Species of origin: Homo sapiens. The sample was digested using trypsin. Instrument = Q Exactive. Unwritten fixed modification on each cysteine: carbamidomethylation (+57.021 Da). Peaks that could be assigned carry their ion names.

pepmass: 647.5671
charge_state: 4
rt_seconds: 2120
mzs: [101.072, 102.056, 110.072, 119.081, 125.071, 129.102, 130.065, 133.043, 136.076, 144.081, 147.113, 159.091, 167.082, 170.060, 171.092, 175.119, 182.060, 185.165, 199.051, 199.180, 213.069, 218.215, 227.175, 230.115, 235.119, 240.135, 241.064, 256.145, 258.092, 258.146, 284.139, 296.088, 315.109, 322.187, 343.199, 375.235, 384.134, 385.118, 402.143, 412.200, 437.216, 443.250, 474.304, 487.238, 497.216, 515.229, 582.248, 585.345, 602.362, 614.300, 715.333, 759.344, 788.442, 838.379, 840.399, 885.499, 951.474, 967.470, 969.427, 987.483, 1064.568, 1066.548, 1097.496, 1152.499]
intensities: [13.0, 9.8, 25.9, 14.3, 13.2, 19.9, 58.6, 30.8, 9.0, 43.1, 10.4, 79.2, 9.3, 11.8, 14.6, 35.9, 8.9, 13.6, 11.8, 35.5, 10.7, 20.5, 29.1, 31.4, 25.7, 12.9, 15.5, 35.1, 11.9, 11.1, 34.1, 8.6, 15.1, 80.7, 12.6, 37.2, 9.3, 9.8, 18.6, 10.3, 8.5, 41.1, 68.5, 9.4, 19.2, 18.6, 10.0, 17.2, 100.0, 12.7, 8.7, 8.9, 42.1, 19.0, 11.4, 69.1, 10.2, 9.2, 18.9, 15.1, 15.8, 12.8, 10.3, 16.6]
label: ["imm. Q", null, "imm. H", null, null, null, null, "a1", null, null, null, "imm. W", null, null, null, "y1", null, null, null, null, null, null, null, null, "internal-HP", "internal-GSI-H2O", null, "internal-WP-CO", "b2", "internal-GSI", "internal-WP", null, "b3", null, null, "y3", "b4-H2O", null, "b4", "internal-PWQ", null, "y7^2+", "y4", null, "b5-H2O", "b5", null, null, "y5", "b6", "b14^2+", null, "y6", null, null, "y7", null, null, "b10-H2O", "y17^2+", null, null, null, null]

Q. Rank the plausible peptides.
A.
* CPGSIVGGCVAHPHSWPWQVSLR	99%

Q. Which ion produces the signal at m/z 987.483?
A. m/z 987.483 is labelled y17^2+, which refers to the last 17 residues (GGCVAHPHSWPWQVSLR), charge 2+.

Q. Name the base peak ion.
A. The signal at m/z 602.362 corresponds to y5, namely the last 5 residues (QVSLR), charge 1+.

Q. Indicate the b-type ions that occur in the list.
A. b2, b3, b4, b5, b6 and b14.